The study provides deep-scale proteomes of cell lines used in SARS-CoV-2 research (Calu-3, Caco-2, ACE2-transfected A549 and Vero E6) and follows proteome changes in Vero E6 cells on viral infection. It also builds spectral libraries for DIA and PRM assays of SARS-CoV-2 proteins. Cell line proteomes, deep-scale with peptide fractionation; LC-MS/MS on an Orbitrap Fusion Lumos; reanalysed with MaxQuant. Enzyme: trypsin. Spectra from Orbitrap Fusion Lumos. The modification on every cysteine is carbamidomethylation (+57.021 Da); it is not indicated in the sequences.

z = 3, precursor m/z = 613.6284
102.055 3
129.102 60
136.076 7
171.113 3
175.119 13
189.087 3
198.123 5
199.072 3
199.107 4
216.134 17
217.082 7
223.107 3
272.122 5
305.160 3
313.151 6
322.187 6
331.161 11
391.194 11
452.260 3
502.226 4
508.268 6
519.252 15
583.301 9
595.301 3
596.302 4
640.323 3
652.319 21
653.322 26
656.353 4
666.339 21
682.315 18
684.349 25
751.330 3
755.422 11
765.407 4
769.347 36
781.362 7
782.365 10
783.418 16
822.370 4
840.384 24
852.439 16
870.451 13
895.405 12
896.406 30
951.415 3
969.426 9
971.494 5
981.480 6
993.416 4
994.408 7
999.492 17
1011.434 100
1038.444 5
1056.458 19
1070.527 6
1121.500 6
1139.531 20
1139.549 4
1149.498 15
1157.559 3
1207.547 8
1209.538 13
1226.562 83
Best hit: RPPTMTVSEASYQSER [99%]
PTMs: none; Theoretical neutral mass: 1837.8629 Da; Error: +0.3 ppm; Explained intensity: 39%; Cleavages seen: 11 of 15; Residues whose order the peaks leave open: R1-T4, S14-E15
Assignments: immonium E 102.055 | immonium Y 136.076 | y(1) 175.119 | y(3) 391.194 | b(4) 452.260 | y(4)-NH3 502.226 | y(4) 519.252 | b(5) 583.301 | a(6) 656.353 | b(6)-H2O 666.339 | y(5) 682.315 | b(6) 684.349 | y(6)-H2O 751.330 | a(7) 755.422 | b(7)-H2O 765.407 | y(6) 769.347 | b(7) 783.418 | y(7)-H2O 822.370 | y(7) 840.384 | b(8)-H2O 852.439 | b(8) 870.451 | y(8)-H2O 951.415 | y(8) 969.426 | a(9) 971.494 | b(9)-H2O 981.480 | b(9) 999.492 | y(9)-H2O 1038.444 | y(9) 1056.458 | b(10) 1070.527 | b(11)-H2O 1139.549 | b(11) 1157.559